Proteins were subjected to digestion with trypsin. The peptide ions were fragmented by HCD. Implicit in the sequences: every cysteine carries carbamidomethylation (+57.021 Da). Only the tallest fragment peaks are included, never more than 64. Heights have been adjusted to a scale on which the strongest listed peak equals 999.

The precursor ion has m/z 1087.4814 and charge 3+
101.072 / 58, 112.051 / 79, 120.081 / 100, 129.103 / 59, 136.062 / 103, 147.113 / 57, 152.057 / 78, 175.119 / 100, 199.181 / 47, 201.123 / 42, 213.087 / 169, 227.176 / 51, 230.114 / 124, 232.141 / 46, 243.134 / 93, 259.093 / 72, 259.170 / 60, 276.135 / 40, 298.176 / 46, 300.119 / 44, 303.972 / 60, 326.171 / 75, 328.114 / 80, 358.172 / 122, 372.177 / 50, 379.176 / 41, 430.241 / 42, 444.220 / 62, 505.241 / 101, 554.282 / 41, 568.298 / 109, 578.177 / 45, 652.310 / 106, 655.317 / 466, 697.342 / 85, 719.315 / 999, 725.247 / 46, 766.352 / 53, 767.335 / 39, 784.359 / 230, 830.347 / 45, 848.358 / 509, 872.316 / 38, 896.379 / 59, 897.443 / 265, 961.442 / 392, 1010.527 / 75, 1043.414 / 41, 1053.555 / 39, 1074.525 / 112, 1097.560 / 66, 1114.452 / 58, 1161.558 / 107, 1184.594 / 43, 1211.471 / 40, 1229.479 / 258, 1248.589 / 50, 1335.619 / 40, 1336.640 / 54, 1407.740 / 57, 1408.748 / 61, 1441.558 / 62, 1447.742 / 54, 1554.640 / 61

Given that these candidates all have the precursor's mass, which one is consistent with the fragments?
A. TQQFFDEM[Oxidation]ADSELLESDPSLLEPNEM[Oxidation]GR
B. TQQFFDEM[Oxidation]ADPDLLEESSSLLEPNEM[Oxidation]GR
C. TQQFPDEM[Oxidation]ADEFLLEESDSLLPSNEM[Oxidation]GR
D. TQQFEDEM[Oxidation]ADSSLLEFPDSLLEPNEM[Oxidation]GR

Answer B: TQQFFDEM[Oxidation]ADPDLLEESSSLLEPNEM[Oxidation]GR.

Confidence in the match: almost certain
Fragment ions: 101.07 = Q immonium | 120.08 = F immonium | 175.12 = y1 | 199.18 = LL-CO internal | 201.12 = SL internal | 213.09 = b2-NH3 | 227.18 = LL internal | 230.11 = b2 | 232.14 = y2 | 243.13 = LE internal | 259.09 = EE internal | 276.14 = QF internal | 326.17 = PDL internal | 328.11 = DPD internal | 358.17 = b3 | 372.18 = LEE internal | 379.18 = y3 | 444.22 = y4-CH4SO | 505.24 = b4 | 568.30 = PDLLE internal | 652.31 = b5 | 655.32 = y6-CH4SO | 697.34 = PDLLEE internal | 719.32 = y6 | 767.34 = b6 | 784.36 = y7-CH4SO | 830.35 = y7-H2O | 848.36 = y7 | 896.38 = b7 | 897.44 = y8-CH4SO | 961.44 = y8 | 1010.53 = y9-CH4SO | 1043.41 = b8 | 1074.53 = y9 | 1097.56 = y10-CH4SO | 1114.45 = b9 | 1161.56 = y10 | 1184.59 = y11-CH4SO | 1211.47 = b10-H2O | 1229.48 = b10 | 1248.59 = y11 | 1335.62 = y12 | 1441.56 = b12 | 1554.64 = b13